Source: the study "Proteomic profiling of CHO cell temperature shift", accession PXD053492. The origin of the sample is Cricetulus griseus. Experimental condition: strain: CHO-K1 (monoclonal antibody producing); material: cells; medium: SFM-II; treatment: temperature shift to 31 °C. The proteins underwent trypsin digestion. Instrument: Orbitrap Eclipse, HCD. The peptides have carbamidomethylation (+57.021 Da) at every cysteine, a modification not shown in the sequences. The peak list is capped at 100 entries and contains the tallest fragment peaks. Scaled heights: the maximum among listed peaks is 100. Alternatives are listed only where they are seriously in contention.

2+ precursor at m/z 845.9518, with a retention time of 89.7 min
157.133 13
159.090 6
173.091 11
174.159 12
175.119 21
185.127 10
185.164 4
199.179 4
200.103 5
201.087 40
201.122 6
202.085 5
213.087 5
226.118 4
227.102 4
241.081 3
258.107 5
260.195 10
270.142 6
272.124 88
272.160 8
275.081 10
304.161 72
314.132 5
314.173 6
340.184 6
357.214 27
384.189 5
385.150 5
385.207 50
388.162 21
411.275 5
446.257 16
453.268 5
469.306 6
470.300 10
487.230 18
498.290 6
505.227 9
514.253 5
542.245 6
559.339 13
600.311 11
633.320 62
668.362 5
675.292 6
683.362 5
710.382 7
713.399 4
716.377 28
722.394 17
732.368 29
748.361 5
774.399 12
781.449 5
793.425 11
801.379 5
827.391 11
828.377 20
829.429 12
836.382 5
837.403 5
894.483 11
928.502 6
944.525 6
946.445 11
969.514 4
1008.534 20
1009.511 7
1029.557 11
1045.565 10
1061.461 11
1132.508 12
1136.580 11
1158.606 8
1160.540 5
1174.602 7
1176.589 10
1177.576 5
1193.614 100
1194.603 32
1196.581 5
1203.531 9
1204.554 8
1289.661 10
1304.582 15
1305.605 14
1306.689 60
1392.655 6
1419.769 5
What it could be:
* AEAILGQNTAYLGELK (confidence 99%)
PTMs: none | Calculated mass: 1689.8938 Da | Mass error: -2.8 ppm | Intensity explained: 40% | Backbone bonds with an ion: 12 of 15 | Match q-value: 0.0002 | Specificity: one end was not made by the enzyme
Peaks accounted for: 173.091 -> a2 | 201.087 -> b2 | 260.195 -> y2 | 272.124 -> b3 | 385.207 -> b4 | 446.257 -> y4 | 498.290 -> b5 | 559.339 -> y5 | 683.362 -> b7 | 710.382 -> y13++ | 722.394 -> y6 | 793.425 -> y7 | 894.483 -> y8 | 969.514 -> b10 | 1008.534 -> y9 | 1136.580 -> y10 | 1176.589 -> y11-NH3 | 1193.614 -> y11 | 1289.661 -> y12-NH3 | 1306.689 -> y12 | 1419.769 -> y13